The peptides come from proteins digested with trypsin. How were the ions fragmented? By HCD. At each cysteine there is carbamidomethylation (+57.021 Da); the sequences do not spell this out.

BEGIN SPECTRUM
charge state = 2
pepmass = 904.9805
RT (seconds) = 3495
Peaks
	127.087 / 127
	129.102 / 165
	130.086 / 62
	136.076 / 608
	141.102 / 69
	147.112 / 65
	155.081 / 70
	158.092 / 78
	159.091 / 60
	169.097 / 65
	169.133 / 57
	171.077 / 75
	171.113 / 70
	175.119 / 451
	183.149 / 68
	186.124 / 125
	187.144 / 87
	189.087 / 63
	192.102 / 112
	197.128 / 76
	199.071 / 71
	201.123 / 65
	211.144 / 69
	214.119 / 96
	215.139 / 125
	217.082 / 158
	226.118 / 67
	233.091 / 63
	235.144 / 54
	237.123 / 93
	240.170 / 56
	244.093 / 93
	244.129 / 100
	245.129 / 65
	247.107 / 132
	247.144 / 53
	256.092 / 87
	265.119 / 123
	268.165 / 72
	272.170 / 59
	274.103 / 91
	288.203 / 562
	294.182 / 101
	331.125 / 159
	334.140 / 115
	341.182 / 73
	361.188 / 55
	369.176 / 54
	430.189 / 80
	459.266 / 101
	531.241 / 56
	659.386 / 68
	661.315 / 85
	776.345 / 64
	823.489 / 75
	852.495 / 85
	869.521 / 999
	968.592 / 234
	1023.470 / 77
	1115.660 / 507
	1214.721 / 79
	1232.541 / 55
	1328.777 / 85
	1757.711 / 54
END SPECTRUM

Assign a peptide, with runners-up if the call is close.
YTSENVFVPLTVGGGIR [near certain]

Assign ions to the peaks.
869.52 y(9)
136.08 immonium Y
288.20 y(2)
1115.66 y(11)
175.12 y(1)
968.59 y(10)
331.13 int SEN
217.08 int SE
247.11 b(2)-H2O
215.14 int LT
186.12 int NV-CO
265.12 b(2)
334.14 b(3)-H2O
459.27 y(5)
214.12 int NV
244.09 int EN
237.12 a(2)
187.14 int LT-CO
852.50 y(9)-NH3
1328.78 y(13)
1214.72 y(12)
158.09 y(1)-NH3
197.13 int VP
171.08 int TS-H2O
199.07 int SE-H2O
171.11 int GI
211.14 int PL
183.15 int PL-CO
659.39 y(7)
201.12 int TV
189.09 int TS
169.13 int VP-CO
361.19 int NVF
247.14 int VF